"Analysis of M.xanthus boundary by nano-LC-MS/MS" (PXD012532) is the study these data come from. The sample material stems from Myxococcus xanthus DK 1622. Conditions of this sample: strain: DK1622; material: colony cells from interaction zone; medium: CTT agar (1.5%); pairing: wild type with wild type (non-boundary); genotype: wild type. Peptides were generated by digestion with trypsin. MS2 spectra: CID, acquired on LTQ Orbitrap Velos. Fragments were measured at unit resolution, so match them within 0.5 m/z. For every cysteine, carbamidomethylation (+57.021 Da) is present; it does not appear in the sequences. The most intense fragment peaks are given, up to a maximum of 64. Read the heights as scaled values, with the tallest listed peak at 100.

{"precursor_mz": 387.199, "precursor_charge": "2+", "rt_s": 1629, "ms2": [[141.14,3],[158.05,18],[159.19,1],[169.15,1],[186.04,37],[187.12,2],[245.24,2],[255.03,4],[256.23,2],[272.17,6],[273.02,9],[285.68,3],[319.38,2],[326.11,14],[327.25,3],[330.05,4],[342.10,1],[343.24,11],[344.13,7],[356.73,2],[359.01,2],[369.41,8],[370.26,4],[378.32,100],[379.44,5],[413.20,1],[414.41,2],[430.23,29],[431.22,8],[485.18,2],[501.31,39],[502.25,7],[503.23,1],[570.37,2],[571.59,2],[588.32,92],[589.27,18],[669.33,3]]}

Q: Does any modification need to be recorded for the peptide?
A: No modifications to list.

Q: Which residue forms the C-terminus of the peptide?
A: Arginine (R)

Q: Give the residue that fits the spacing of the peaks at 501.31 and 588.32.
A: The two peaks differ by 87.01; this matches serine (S), residue mass 87.03.

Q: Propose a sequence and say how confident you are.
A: NASASAPR [secure]

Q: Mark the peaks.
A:
  378.32 precursor-H2O 2+
  588.32 y6
  501.31 y5
  186.04 b2
  430.23 y4
  589.27 y6 M+1
  158.05 a2 or y1-NH3
  326.11 b4-H2O
  343.24 y3
  273.02 b3
  431.22 b5
  502.25 b6
  344.13 b4
  272.17 y2
  255.03 b3-H2O
  285.68 y6-H2O 2+
  485.18 b6-NH3
  503.23 b6 M+1

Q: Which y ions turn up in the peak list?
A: y2, y3, y4, y5 and y6.